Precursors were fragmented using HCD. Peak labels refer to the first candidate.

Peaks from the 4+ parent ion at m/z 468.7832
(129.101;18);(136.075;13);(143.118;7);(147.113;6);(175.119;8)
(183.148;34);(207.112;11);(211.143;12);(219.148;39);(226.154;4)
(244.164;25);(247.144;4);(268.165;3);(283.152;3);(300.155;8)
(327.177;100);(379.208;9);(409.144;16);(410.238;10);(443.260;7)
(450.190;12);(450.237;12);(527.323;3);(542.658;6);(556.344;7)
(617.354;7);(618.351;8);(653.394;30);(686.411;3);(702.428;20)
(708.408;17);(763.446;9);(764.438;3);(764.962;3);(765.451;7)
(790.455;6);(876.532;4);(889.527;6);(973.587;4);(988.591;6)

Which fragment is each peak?
147.113 y1 +K | 244.164 y2 +P | 443.260 y4 +AQ | 556.344 y5 +L | 653.394 y6 +P | 790.455 y7 +H | 889.527 y8 +V | 988.591 y9 +V | 764.962 y14^2 | 542.658 y15^3 +P | 247.144 b2 +FV | 129.101 y1-18 | 226.154 y2-18 | 219.148 a2 | 268.165 internal PLG | 300.155 internal LGE | 410.238 internal PLAQ

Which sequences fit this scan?
1. FVPLGELKVVHPLAQPK (99%)